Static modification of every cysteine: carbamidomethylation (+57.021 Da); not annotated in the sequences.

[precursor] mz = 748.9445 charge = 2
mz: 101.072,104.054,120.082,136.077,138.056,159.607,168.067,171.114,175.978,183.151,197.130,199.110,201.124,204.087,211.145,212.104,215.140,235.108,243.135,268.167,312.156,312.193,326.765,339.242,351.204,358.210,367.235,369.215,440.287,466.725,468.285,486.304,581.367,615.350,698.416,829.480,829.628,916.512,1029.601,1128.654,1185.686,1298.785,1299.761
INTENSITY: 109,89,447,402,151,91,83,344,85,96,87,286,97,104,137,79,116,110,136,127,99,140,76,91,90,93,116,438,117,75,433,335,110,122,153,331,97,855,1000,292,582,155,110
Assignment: TPLGVLSTLEPLTR (99%)
Mods: none | Molecular formula: C67H117N17O21 | Share of listed intensity explained: 74% | Cleavages seen: 9 of 13 | From protein: Ras and Rab interactor-like protein (RINL, Q6ZS11) | Residues: 29-42 | Organism: Homo sapiens | Residues whose order the peaks leave open: T8-L9, P11-R14
Peaks accounted for: 486.304 -> y4, 615.350 -> y5, 829.480 -> y7, 916.512 -> y8, 1029.601 -> y9, 1128.654 -> y10, 1185.686 -> y11, 1298.785 -> y12, 698.416 -> y13++, 199.110 -> b2, 312.193 -> b3, 369.215 -> b4, 468.285 -> b5, 581.367 -> b6, 351.204 -> b4-H2O, 171.114 -> a2, 440.287 -> a5, 183.151 -> internal PL-CO, 197.130 -> internal TL-H2O, 201.124 -> internal LS, 211.145 -> internal PL, 215.140 -> internal TL, 243.135 -> internal LE, 268.167 -> internal PLG, 367.235 -> internal PLGV

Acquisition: The biological material was derived from Homo sapiens. Sample conditions: method: Q Exactive, LC-MS/MS. The enzyme used for digestion was trypsin. The fragments were produced by HCD.